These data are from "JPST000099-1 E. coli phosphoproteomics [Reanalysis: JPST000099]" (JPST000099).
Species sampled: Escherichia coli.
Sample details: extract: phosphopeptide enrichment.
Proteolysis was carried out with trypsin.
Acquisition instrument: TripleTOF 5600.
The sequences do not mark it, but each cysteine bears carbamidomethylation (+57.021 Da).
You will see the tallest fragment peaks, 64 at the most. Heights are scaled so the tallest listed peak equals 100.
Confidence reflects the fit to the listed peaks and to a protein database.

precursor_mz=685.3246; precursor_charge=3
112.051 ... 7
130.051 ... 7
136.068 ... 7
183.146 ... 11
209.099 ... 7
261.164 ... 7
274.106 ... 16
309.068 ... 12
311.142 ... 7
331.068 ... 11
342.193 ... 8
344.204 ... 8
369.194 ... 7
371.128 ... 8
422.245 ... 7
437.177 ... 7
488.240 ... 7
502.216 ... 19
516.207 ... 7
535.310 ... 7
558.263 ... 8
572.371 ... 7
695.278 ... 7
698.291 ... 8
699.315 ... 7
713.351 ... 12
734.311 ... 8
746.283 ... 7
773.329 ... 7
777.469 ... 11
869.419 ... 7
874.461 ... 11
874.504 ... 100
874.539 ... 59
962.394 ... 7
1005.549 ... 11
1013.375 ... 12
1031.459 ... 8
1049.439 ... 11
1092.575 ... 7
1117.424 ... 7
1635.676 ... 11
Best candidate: SGEIDMTNNSMPIELFQK [90%]
Calculated mass: 2052.9496 Da | Error: +1.1 ppm | Matched intensity: 38% | Bond coverage: 8 of 17 | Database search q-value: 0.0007 | Source protein: Periplasmic oligopeptide-binding protein OppA (oppA, P23843) | Position in protein: 264-281 | Order not shown by the fragments: S1-E3, I4-D5, M6-T7, I13-L15, F16-K18
Assigned peaks:
mz,ion
874.50,y_7
502.22,b_5
274.11,b_3
777.47,y_6
1005.55,y_8
1049.44,b_10
734.31,b_7
1092.58,y_9
422.25,y_3
962.39,b_9